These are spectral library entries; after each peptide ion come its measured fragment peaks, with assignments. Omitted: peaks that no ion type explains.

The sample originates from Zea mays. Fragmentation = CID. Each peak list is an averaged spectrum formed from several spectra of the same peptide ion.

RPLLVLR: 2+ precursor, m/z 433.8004
	(424.7844;9) "p-18^2"
	(425.2809;17) "p-17^2"
	(425.7895;18) "p-17^2 M+1"
	(452.3279;6) "a(4)"
	(480.3217;20) "b(4)"
	(500.3446;11) "y(4)"
	(551.3938;6) "a(5)"
	(579.3913;26) "b(5)"
	(613.4344;26) "y(5)"
	(675.4500;10) "b(6)-17"
	(692.4785;19) "b(6)"
	(710.4831;100) "y(6)"
Posterior probability: 99%

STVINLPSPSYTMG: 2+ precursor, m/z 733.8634
	(270.1390;21) "b(3)-18"
	(288.1498;17) "b(3)"
	(401.2327;17) "b(4)"
	(497.2637;15) "b(5)-18"
	(498.2544;15) "b(5)-17"
	(515.2748;31) "b(5)"
	(532.2328;9) "int PSPSY"
	(600.3598;12) "a(6)"
	(610.3468;24) "b(6)-18"
	(611.3326;25) "b(6)-17"
	(628.3572;72) "b(6)"
	(633.2778;35) "int PSPSYT"
	(655.2663;49) "y(6)"
	(725.4076;10) "b(7)"
	(742.2956;15) "y(7)"
	(812.4388;14) "b(8)"
	(821.3415;15) "y(8)-18"
	(839.3488;100) "y(8)"
	(909.5005;14) "b(9)"
	(952.4327;26) "y(9)"
	(996.5241;13) "b(10)"
	(1066.4729;9) "y(10)"
	(1159.5878;11) "b(11)"
Posterior probability: 99%

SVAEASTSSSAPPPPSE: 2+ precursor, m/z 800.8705
	(332.1397;9) "y(3)"
	(387.1802;6) "b(4)"
	(429.1907;27) "y(4)"
	(458.2176;6) "b(5)"
	(526.2417;26) "y(5)"
	(545.2471;6) "b(6)"
	(605.2856;6) "y(6)-18"
	(623.2930;100) "y(6)"
	(628.2842;8) "b(7)-18"
	(646.2952;6) "b(7)"
	(694.3298;7) "y(7)"
	(715.3146;8) "b(8)-18"
	(889.3792;8) "b(10)-18"
	(955.4237;7) "y(10)"
	(960.4139;19) "b(11)-18"
	(978.4237;8) "b(11)"
	(1057.4669;6) "b(12)-18"
	(1075.4661;37) "b(12)"
	(1172.5302;6) "b(13)"
Posterior probability: 99%

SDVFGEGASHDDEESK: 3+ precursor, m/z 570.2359
	(203.0624;5) "b(2)"
	(234.1398;5) "y(2)"
	(302.1279;10) "b(3)"
	(492.2221;4) "y(4)"
	(537.7115;13) "y(10)^2"
	(593.2267;4) "y(11)-18^2"
	(602.2311;11) "y(11)^2"
	(607.2471;5) "y(5)"
	(621.7376;5) "y(12)-18^2"
	(630.7421;78) "y(12)^2"
	(695.2737;7) "y(13)-18^2"
	(704.2757;100) "y(13)^2"
	(722.2739;7) "y(6)"
	(753.8081;30) "y(14)^2"
	(811.3222;6) "y(15)^2"
	(859.3310;8) "y(7)"
	(946.3589;11) "y(8)"
	(1017.3951;3) "y(9)"
	(1074.4185;6) "y(10)"
	(1260.4744;3) "y(12)"
Posterior probability: 99%